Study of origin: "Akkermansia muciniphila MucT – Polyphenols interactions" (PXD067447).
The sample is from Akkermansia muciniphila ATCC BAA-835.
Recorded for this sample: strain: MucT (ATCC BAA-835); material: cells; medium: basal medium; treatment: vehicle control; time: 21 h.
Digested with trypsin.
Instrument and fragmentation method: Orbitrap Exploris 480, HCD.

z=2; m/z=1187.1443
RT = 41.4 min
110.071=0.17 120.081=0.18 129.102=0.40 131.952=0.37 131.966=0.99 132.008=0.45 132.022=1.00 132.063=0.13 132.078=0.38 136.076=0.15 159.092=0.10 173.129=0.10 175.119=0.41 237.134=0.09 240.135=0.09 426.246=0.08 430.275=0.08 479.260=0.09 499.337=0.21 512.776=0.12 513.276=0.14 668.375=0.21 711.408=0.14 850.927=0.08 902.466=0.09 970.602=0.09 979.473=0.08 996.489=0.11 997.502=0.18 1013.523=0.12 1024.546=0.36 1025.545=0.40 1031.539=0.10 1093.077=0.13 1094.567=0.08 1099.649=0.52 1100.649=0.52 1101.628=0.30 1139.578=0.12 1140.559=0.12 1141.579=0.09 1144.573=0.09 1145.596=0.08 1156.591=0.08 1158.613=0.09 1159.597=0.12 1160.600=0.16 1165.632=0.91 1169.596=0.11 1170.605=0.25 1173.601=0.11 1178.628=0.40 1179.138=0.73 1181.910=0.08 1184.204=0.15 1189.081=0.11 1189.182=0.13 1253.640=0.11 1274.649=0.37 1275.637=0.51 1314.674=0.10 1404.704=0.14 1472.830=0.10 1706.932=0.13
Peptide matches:
1. TAPRIEAYGTVDELNSLIGVVR - 0.90
Theoretical neutral mass: 2372.2700 Da
Intensity explained: 28%
Bonds covered: 8 of 21
Protein match: Corrinoid adenosyltransferase (Amuc_0913, B2UQL0)
Position in protein: 24-45
Order not shown by the fragments: T1-R4, I5-E6, A7-Y8, G9-V11, L14-I18, G19-V21
Ion assignments: 136.076 is immonium Y; 175.119 is y1+; 426.246 is b4+; 430.275 is y4+; 668.375 is b6+; 902.466 is b8+; 970.602 is y9+; 1099.649 is y10+; 1100.649 is y10+ 13C; 1141.579 is b11-H2O+; 1159.597 is b11+; 1160.600 is b11+ 13C; 1178.628 is precursor-NH3++; 1179.138 is precursor-NH3++ 13C; 1274.649 is b12+